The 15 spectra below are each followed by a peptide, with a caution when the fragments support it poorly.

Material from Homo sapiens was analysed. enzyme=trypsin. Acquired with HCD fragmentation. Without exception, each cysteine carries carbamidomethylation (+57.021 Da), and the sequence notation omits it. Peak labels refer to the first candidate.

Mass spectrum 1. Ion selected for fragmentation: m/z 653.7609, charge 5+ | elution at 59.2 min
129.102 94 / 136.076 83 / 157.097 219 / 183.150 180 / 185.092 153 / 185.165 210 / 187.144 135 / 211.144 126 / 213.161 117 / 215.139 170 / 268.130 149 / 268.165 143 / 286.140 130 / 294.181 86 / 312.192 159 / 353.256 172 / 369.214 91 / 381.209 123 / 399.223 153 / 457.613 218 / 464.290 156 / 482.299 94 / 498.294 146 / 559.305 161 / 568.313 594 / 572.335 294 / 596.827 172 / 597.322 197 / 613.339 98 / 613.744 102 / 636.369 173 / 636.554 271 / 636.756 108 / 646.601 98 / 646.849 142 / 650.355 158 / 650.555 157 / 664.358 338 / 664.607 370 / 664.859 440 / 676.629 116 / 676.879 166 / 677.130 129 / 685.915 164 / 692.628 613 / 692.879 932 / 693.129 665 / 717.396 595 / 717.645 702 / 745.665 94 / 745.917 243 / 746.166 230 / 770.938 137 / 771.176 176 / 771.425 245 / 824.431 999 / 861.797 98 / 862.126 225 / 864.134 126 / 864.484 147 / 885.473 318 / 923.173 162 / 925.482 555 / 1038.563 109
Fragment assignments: 572.335 is y(10)++, 685.915 is y(12)++ +VK, 457.613 is y(12)+++, 861.797 is y(21)+++, 885.473 is y(22)+++ +A, 923.173 is y(23)+++ +I, 185.092 is b(2) +SP, 286.140 is b(3) +T, 399.223 is b(4) +L, 498.294 is b(5) +V, 268.130 is b(3)-H2O, 381.209 is b(4)-H2O, 157.097 is a(2), 650.355 is p-NH3^5, 136.076 is imm Y, 650.555 is p-NH3^5 isotope, 862.126 is y(21)+++ isotope
Match: SPTLVIAYLMMRQKM(+15.99)DVKSALSIVRQNR - very low / SPTLVIAYLM(+15.99)MRQKMDVKSALSIVRQNR - very low / SPTLVIAYLMM(+15.99)RQKMDVKSALSIVRQNR - very low
Too few site-determining ions to place the modification firmly.

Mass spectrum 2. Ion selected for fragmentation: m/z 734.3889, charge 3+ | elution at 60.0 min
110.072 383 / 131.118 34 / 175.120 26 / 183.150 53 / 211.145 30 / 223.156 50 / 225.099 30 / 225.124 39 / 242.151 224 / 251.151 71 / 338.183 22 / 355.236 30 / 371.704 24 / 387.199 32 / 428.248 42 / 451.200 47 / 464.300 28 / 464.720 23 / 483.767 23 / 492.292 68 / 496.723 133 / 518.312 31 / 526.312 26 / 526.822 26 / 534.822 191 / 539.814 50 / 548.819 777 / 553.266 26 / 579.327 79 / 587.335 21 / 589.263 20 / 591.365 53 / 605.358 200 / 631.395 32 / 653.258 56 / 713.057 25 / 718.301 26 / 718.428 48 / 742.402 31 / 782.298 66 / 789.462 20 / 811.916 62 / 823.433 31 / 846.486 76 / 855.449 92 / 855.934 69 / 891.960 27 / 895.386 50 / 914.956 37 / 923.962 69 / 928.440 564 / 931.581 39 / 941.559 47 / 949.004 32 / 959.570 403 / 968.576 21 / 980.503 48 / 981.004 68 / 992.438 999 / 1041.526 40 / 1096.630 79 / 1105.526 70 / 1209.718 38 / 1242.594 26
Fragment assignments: 175.120 is y(1) +R, 451.200 is y(3) +M(+15.99)E, 653.258 is y(5) +SD, 782.298 is y(6) +E, 895.386 is y(7) +L, 992.438 is y(8) +P, 496.723 is y(8)++, 1105.526 is y(9) +I, 553.266 is y(9)++, 1242.594 is y(10) +H, 811.916 is y(14)++, 923.962 is y(16)++ +HS, 980.503 is y(17)++ +I, 242.151 is b(2) +IQ, 355.236 is b(3) +I, 492.292 is b(4) +H, 579.327 is b(5) +S, 789.462 is b(7) +PL, 846.486 is b(8) +G, 959.570 is b(9) +I, 1096.630 is b(10) +H, 548.819 is b(10)++, 1209.718 is b(11) +I, 605.358 is b(11)++, 387.199 is y(3)-CH4SO, 589.263 is y(5)-CH4SO, 718.301 is y(6)-CH4SO, 928.440 is y(8)-CH4SO, 464.720 is y(8)-CH4SO++, 1041.526 is y(9)-CH4SO, 891.960 is y(16)-CH4SO++, 914.956 is y(16)-H2O++, 225.124 is b(2)-NH3, 941.559 is b(9)-H2O, 539.814 is b(10)-H2O++, 464.300 is a(4), 931.581 is a(9), 713.057 is p-CH4SO+++, 183.150 is internal-PL-CO, 211.145 is internal-PL, 223.156 is internal-IH-CO, 225.099 is internal-HS, 251.151 is internal-IH, 338.183 is internal-IHS, 518.312 is internal-PLGIH, 631.395 is internal-PLGIHI, 110.072 is imm H, 981.004 is y(17)++ isotope
Match: IQIHSPLGIHIPLESDM(+15.99)ER - high

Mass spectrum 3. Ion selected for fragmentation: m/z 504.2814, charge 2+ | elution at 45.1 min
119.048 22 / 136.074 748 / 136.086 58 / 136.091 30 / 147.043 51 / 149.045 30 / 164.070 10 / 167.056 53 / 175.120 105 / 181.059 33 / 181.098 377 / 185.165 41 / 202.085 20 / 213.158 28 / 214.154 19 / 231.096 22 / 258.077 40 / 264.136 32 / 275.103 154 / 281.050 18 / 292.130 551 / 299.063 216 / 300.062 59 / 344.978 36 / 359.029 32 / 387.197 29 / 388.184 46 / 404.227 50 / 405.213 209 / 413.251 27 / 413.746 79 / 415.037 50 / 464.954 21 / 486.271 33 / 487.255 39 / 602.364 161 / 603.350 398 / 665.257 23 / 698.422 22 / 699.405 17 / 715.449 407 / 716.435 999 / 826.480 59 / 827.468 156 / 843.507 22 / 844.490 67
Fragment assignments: 175.120 is y(1) +R, 716.435 is y(6), 844.490 is y(7) +Q, 292.130 is b(2) +YQ, 405.213 is b(3) +L, 603.350 is b(5) +VV, 387.197 is y(3)-H2O, 698.422 is y(6)-H2O, 699.405 is y(6)-NH3, 826.480 is y(7)-H2O, 827.468 is y(7)-NH3, 413.746 is y(7)-H2O++, 275.103 is b(2)-NH3, 388.184 is b(3)-NH3, 486.271 is b(4)-H2O, 487.255 is b(4)-NH3, 264.136 is a(2), 185.165 is internal-LV-CO, 213.158 is internal-LV, 136.074 is imm Y
Match: YQLVVTQ(+0.98)R - high

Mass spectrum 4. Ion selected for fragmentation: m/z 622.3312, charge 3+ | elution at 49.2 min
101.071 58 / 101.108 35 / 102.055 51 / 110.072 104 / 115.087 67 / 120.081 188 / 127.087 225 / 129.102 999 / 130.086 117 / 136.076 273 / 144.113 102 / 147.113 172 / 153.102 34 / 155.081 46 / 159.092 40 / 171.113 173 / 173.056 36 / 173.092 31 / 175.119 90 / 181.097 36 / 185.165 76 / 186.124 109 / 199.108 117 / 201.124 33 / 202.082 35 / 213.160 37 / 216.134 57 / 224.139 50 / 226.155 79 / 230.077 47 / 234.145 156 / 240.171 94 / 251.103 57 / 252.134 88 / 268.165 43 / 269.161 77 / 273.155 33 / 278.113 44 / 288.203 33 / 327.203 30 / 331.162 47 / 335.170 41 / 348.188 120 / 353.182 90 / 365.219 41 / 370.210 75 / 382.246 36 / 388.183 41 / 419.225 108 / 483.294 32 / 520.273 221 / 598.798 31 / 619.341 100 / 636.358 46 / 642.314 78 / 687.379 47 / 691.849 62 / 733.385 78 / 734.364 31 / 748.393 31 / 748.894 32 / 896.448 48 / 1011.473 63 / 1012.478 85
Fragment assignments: 147.113 is y(1) +K, 234.145 is y(2) +S, 348.188 is y(3) +N, 419.225 is y(4) +A, 520.273 is y(5) +T, 619.341 is y(6) +V, 733.385 is y(7) +N, 896.448 is y(8) +Y, 1011.473 is y(9) +D, 598.798 is y(11)++ +GK, 642.314 is y(12)++ +S, 691.849 is y(13)++ +V, 748.393 is y(14)++ +I, 370.210 is b(3) +(+43.01)-TPK, 483.294 is b(4) +I, 129.102 is y(1)-H2O, 130.086 is y(1)-NH3, 216.134 is y(2)-H2O, 331.162 is y(3)-NH3, 353.182 is b(3)-NH3, 273.155 is internal-SGK, 388.183 is internal-SGKD, 101.108 is imm K, 136.076 is imm Y, 748.894 is y(14)++ isotope
Match: (+43.01)-TPKIVSGKDYNVTANSK - fairly high

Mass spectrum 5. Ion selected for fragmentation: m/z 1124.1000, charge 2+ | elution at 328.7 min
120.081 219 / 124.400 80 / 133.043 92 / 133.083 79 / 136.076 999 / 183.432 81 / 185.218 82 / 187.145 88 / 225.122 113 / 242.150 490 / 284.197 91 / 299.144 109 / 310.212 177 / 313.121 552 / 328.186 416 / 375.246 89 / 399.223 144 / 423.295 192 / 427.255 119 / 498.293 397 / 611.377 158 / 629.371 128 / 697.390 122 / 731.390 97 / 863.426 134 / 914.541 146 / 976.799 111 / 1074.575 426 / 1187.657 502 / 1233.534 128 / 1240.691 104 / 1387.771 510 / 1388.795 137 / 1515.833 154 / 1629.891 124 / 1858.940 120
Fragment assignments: 629.371 is y(5), 914.541 is y(8) +ATL, 1074.575 is y(9) +C, 1187.657 is y(10) +L, 1387.771 is y(12) +SL, 1515.833 is y(13) +Q, 242.150 is b(2) +IQ, 225.122 is b(2)-NH3, 120.081 is imm F, 133.043 is imm C(cam)
Match: IQFN(+0.98)DLQSLLCATLQNVLR - medium / IQFNDLQ(+0.98)SLLCATLQNVLR - very low / IQFNDLQSLLCATLQNVLR selected as M+1 - very low

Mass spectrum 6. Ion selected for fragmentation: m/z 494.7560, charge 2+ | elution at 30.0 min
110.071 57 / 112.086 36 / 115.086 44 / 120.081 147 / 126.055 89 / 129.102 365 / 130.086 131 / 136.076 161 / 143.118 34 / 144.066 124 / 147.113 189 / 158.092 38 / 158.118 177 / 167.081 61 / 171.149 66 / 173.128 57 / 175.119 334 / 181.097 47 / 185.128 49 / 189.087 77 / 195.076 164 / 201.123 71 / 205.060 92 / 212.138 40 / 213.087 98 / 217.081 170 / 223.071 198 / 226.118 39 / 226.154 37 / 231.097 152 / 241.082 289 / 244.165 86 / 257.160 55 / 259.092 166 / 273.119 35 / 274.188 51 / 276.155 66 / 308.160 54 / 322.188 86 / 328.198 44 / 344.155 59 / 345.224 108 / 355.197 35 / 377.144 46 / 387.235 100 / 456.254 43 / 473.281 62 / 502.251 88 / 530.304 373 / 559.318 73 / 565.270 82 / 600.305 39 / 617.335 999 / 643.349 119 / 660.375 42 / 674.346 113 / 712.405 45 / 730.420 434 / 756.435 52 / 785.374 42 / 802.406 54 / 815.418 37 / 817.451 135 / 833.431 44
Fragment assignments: 175.119 is y(1) +R, 274.188 is y(2) +V, 345.224 is y(3) +A, 473.281 is y(4) +Q, 530.304 is y(5) +G, 617.335 is y(6) +S, 730.420 is y(7) +L, 817.451 is y(8) +S, 259.092 is b(2) +(+42.01)-ES, 158.092 is y(1)-NH3, 257.160 is y(2)-NH3, 328.198 is y(3)-NH3, 456.254 is y(4)-NH3, 600.305 is y(6)-NH3, 712.405 is y(7)-H2O, 241.082 is b(2)-H2O, 144.066 is a(1), 231.097 is a(2), 173.128 is internal-SL-CO, 201.123 is internal-SL, 273.119 is internal-SGQ, 344.155 is internal-SGQA, 112.086 is imm R-NH3
Match: (+42.01)-ESLSGQAVR - high

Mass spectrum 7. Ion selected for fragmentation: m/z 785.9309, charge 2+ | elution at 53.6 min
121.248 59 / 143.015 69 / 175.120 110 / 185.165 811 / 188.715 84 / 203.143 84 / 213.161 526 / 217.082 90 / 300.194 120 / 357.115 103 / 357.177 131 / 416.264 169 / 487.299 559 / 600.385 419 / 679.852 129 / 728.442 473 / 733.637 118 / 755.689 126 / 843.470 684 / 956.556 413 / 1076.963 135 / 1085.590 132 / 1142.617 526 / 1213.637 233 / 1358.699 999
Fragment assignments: 175.120 is y(1) +R, 416.264 is y(3) +QI, 487.299 is y(4) +A, 600.385 is y(5) +L, 728.442 is y(6) +Q, 843.470 is y(7) +D, 956.556 is y(8) +L, 1085.590 is y(9) +E, 1142.617 is y(10) +G, 1358.699 is y(12) +SE, 679.852 is y(12)++, 213.161 is b(2) +IV, 300.194 is b(3) +S, 185.165 is a(2), 217.082 is internal-SE, 357.177 is internal-LDQ
Match: IVSEGELDQLAQIR - high

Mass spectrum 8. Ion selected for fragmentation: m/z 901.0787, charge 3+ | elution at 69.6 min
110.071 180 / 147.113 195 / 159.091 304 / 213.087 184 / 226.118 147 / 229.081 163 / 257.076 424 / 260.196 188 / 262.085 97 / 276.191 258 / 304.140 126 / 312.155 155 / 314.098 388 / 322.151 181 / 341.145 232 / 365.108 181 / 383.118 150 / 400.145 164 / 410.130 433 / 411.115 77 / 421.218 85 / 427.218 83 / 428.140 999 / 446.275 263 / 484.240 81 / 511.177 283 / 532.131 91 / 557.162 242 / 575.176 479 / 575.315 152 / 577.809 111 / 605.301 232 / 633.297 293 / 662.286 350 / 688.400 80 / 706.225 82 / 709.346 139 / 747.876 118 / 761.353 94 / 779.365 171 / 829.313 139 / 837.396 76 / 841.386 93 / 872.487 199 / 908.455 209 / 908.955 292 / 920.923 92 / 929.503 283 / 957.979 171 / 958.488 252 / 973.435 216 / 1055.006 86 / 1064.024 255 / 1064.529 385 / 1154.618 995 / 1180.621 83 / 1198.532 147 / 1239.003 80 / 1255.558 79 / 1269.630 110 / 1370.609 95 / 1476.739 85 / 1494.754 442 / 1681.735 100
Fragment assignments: 147.113 is y(1) +K, 260.196 is y(2) +L, 446.275 is y(3) +W, 575.315 is y(4) +E, 688.400 is y(5) +L, 872.487 is y(7) +PS, 929.503 is y(8) +G, 1154.618 is y(10) +PQ, 577.809 is y(10)++, 1269.630 is y(11) +D, 1494.754 is y(13) +PQ, 747.876 is y(13)++, 908.455 is y(16)++ +PSH, 957.979 is y(17)++ +V, 1064.024 is y(19)++ +PD, 575.176 is b(5), 1476.739 is y(13)-H2O, 1055.006 is y(19)-H2O++, 557.162 is b(5)-H2O, 304.140 is internal-PSH-H2O, 312.155 is internal-PDV, 322.151 is internal-PSH, 341.145 is internal-PQD, 421.218 is internal-VPSH, 427.218 is internal-PSLE, 633.297 is internal-PDVPSH, 662.286 is internal-PSHPQD, 110.071 is imm H, 159.091 is imm W, 908.955 is y(16)++ isotope, 958.488 is y(17)++ isotope, 1064.529 is y(19)++ isotope
Match: (+42.01)-DDGNMPDVPSHPQDPQGPSLEWLK - high

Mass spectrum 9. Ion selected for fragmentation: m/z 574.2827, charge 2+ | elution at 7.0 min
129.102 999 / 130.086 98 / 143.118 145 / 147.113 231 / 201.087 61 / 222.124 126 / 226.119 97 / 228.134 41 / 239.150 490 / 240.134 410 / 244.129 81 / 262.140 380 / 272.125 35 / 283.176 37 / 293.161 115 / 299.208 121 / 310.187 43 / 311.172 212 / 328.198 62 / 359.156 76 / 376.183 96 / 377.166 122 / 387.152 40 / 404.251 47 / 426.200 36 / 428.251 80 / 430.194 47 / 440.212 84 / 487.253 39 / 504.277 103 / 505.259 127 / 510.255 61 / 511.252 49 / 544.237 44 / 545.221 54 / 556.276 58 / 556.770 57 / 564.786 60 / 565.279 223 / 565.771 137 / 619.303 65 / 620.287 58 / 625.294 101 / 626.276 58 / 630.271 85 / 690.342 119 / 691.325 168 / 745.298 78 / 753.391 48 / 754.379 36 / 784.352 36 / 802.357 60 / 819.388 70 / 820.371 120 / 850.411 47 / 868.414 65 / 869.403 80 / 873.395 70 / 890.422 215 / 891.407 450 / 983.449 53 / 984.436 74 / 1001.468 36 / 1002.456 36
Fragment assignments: 147.113 is y(1) +K, 262.140 is y(2) +D, 377.166 is y(3) +N(+0.98), 505.259 is y(4) +K, 620.287 is y(5) +D, 691.325 is y(6) +A, 820.371 is y(7) +E, 891.407 is y(8) +A, 510.255 is y(9)++ +K, 328.198 is b(3) +QKA, 129.102 is y(1)-H2O, 130.086 is y(1)-NH3, 244.129 is y(2)-H2O, 359.156 is y(3)-H2O, 487.253 is y(4)-H2O, 802.357 is y(7)-H2O, 873.395 is y(8)-H2O, 239.150 is b(2)-H2O, 240.134 is b(2)-NH3, 310.187 is b(3)-H2O, 311.172 is b(3)-NH3, 440.212 is b(4)-NH3, 511.252 is b(5)-NH3, 625.294 is b(6)-H2O, 626.276 is b(6)-NH3, 753.391 is b(7)-H2O, 754.379 is b(7)-NH3, 868.414 is b(8)-H2O, 869.403 is b(8)-NH3, 983.449 is b(9)-H2O, 984.436 is b(9)-NH3, 565.279 is p-H2O++, 565.771 is p-NH3++, 201.087 is internal-AE, 272.125 is internal-AEA, 387.152 is internal-AEAD, 430.194 is internal-ADKN(+0.98)
Match: QKAEADKN(+0.98)DK - high

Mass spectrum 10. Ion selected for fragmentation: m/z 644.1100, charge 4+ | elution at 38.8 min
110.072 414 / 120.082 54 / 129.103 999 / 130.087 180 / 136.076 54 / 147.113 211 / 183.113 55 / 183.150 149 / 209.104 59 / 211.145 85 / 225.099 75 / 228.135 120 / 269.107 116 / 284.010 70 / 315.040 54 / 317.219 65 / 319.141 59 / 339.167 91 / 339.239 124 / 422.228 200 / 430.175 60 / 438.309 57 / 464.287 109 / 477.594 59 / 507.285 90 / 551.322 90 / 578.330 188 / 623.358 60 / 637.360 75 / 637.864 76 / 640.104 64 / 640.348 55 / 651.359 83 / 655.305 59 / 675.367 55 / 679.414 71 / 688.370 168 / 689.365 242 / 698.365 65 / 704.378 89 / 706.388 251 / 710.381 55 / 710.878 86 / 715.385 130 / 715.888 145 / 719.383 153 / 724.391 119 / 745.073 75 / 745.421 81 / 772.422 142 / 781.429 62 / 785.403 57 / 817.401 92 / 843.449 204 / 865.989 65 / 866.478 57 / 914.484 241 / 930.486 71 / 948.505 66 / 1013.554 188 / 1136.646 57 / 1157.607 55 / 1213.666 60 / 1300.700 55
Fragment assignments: 147.113 is y(1) +K, 317.219 is y(3) +GL, 464.287 is y(4) +F, 578.330 is y(5) +N, 706.388 is y(6) +Q, 843.449 is y(7) +H, 422.228 is y(7)++, 914.484 is y(8) +A, 1013.554 is y(9) +V, 507.285 is y(9)++, 1213.666 is y(11) +SI, 1300.700 is y(12) +S, 719.383 is y(13)++ +H, 551.322 is b(5), 679.414 is b(6) +K, 1136.646 is b(10), 637.360 is b(11)++ +H, 724.391 is b(13)++ +SS, 865.989 is b(16)++ +IVA, 1157.607 is b(21)++, 129.103 is y(1)-H2O, 130.087 is y(1)-NH3, 689.365 is y(6)-NH3, 710.381 is y(13)-H2O++, 710.878 is y(13)-NH3++, 715.385 is b(13)-H2O++, 772.422 is b(14)-NH3++, 183.150 is internal-PL-CO, 209.104 is internal-AH, 211.145 is internal-PL, 225.099 is internal-HS, 228.135 is internal-VQ, 269.107 is internal-MH, 319.141 is internal-NFG, 339.239 is internal-KPL, 438.309 is internal-PLKV, 110.072 is imm H, 120.082 is imm F, 637.864 is b(11)++ isotope, 715.888 is b(13)-H2O++ isotope
Match: (-17.03)-QTKPLKVQVMHSSIVAHQNFGLK - fairly high

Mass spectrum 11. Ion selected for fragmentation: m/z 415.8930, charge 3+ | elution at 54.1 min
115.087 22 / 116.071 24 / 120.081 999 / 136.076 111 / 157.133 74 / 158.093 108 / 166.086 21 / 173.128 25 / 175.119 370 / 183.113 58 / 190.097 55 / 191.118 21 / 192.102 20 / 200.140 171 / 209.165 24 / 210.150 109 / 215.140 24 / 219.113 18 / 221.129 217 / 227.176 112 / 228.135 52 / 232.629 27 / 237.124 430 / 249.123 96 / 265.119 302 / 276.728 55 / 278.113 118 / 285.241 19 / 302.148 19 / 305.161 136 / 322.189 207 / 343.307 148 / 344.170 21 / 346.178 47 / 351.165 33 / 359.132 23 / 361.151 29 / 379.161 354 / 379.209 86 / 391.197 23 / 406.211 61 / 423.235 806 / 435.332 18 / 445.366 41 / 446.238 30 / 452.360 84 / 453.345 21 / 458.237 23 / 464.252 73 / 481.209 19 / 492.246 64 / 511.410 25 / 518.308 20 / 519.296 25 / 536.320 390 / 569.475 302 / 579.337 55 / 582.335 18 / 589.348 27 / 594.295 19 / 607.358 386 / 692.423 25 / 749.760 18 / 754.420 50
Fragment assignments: 175.119 is y(1) +R, 322.189 is y(2) +F, 423.235 is y(3) +T, 536.320 is y(4) +I, 607.358 is y(5) +A, 754.420 is y(6) +F, 265.119 is b(2) +TY, 379.161 is b(3) +N, 492.246 is b(4) +I, 158.093 is y(1)-NH3, 305.161 is y(2)-NH3, 406.211 is y(3)-NH3, 518.308 is y(4)-H2O, 519.296 is y(4)-NH3, 589.348 is y(5)-H2O, 361.151 is b(3)-H2O, 237.124 is a(2), 351.165 is a(3), 464.252 is a(4), 191.118 is internal-FA-CO, 200.140 is internal-NI-CO, 215.140 is internal-IT, 219.113 is internal-FA, 221.129 is internal-TF-CO, 228.135 is internal-NI, 249.123 is internal-TF, 278.113 is internal-YN, 391.197 is internal-YNI, 446.238 is internal-NIFA, 120.081 is imm F, 136.076 is imm Y
Match: TYNIFAITFR - high

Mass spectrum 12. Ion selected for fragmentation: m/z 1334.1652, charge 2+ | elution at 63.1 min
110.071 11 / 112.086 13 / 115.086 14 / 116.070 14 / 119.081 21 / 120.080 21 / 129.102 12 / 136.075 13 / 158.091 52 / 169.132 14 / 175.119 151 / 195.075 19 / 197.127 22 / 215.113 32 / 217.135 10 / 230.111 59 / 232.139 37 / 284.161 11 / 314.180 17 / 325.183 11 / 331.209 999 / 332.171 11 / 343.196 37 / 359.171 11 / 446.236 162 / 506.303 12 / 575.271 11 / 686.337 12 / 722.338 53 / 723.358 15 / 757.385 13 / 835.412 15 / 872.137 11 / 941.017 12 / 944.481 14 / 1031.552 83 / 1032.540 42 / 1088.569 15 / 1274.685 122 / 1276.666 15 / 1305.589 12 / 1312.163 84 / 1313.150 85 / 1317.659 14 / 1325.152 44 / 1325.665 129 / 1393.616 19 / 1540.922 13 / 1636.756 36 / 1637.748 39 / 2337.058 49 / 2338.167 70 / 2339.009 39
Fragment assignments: 175.119 is y(1) +R, 232.139 is y(2) +G, 331.209 is y(3) +V, 446.236 is y(4) +D, 575.271 is y(5) +E, 722.338 is y(6) +F, 835.412 is y(7) +I, 1031.552 is y(9) +PV, 1274.685 is y(11) +SR, 230.111 is b(2) +TQ, 343.196 is b(3) +L, 1636.756 is b(14), 158.091 is y(1)-NH3, 215.113 is y(2)-NH3, 314.180 is y(3)-NH3, 325.183 is b(3)-H2O, 757.385 is b(7)-H2O, 1325.152 is p-H2O++, 1325.665 is p-NH3++, 169.132 is internal-PV-CO, 197.127 is internal-PV, 359.171 is internal-MNL, 112.086 is imm R-NH3, 120.080 is imm F, 1637.748 is b(14) isotope
Match: TQLTSMLMMNLESRPVIFEDVGR - fairly high

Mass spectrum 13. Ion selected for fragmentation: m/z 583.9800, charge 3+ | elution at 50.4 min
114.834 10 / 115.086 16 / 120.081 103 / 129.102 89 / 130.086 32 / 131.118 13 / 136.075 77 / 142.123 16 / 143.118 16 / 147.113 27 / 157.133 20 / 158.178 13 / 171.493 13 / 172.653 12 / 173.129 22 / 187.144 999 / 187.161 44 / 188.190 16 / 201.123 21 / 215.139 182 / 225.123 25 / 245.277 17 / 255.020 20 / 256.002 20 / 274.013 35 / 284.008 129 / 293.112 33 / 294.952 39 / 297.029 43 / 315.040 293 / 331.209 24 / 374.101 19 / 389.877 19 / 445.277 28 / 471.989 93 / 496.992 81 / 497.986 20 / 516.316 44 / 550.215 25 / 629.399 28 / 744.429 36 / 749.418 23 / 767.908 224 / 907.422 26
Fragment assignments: 147.113 is y(1) +K, 445.277 is y(4) +AQV, 516.316 is y(5) +A, 629.399 is y(6) +L, 744.429 is y(7) +D, 767.908 is y(13)++, 215.139 is b(2) +TI, 129.102 is y(1)-H2O, 130.086 is y(1)-NH3, 187.144 is a(2), 293.112 is internal-YE, 550.215 is internal-YEQE, 136.075 is imm Y
Match: TIYEQELKDLAAQVK selected as M+1 - medium / TIYEQ(+0.98)ELKDLAAQVK - very low
Either deamidation, or the instrument picked a heavier isotope.

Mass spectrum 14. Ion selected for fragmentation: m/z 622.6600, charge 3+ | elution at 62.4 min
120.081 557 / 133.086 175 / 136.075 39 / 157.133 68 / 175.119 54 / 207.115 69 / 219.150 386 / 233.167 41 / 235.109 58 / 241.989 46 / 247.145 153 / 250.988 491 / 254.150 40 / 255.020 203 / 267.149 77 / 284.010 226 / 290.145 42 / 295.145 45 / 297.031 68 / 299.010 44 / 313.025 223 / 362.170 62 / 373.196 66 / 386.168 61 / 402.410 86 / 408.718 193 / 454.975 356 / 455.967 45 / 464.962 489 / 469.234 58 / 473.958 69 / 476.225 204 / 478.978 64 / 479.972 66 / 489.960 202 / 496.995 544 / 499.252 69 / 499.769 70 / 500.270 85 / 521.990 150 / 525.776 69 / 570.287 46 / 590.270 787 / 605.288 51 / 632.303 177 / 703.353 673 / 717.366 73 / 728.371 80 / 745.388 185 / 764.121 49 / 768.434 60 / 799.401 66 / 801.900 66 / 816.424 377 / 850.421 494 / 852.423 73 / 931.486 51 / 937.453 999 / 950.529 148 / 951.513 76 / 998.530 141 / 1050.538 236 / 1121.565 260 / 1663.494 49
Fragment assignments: 175.119 is y(1) +R, 290.145 is y(2) +D, 476.225 is y(3) +W, 590.270 is y(4) +N, 703.353 is y(5) +L, 850.421 is y(6) +F, 937.453 is y(7) +S, 469.234 is y(7)++, 1050.538 is y(8) +I, 525.776 is y(8)++, 1121.565 is y(9) +A, 247.145 is b(2) +FV, 362.170 is b(3) +D, 632.303 is b(6) +VNG, 745.388 is b(7) +I, 816.424 is b(8) +A, 801.900 is y(14)-NH3++, 728.371 is b(7)-NH3, 799.401 is b(8)-NH3, 998.530 is b(10)-H2O, 219.150 is a(2), 207.115 is internal-SF-CO, 235.109 is internal-SF, 386.168 is internal-DVNG, 120.081 is imm F
Match: FVDVNGIAISFLNWDR - high

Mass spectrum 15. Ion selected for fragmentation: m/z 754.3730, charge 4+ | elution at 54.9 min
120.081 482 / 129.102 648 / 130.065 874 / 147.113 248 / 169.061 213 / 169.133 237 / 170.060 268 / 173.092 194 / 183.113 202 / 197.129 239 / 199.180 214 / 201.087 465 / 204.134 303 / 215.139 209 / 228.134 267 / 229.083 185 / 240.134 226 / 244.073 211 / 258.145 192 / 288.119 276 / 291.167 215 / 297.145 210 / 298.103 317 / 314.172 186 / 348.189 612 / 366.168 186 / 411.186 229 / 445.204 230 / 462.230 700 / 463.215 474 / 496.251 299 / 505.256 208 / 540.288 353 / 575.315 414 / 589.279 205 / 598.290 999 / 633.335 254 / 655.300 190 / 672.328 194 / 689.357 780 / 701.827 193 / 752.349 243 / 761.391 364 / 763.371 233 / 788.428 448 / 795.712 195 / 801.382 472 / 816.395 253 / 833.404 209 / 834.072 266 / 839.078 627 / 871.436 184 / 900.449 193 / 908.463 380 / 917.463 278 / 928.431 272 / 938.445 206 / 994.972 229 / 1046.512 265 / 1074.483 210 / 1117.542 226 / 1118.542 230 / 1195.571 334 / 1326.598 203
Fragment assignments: 147.113 is y(1) +K, 204.134 is y(2) +G, 291.167 is y(3) +S, 348.189 is y(4) +G, 462.230 is y(5) +N, 575.315 is y(6) +L, 689.357 is y(7) +N, 788.428 is y(8) +V, 917.463 is y(9) +E, 1046.512 is y(10) +E, 1117.542 is y(11) +A, 197.129 is b(2) +PV, 633.335 is b(6), 761.391 is b(7) +Q, 908.463 is b(8) +F, 505.256 is b(9)++ +T, 1195.571 is b(11) +AD, 598.290 is b(11)++, 1326.598 is b(12) +M, 129.102 is y(1)-H2O, 445.204 is y(5)-NH3, 672.328 is y(7)-NH3, 900.449 is y(9)-NH3, 496.251 is b(9)-H2O++, 589.279 is b(11)-H2O++, 655.300 is b(12)-NH3++, 169.133 is a(2), 173.092 is internal-TA, 201.087 is internal-AE, 228.134 is internal-NL, 240.134 is internal-LGS-H2O, 258.145 is internal-LGS, 288.119 is internal-TAD, 314.172 is internal-AEL, 120.081 is imm F, 1118.542 is y(11) isotope
Match: PVAHIDQFTADMLGSAELAEEVNLNGSGK selected as M+1 - fairly high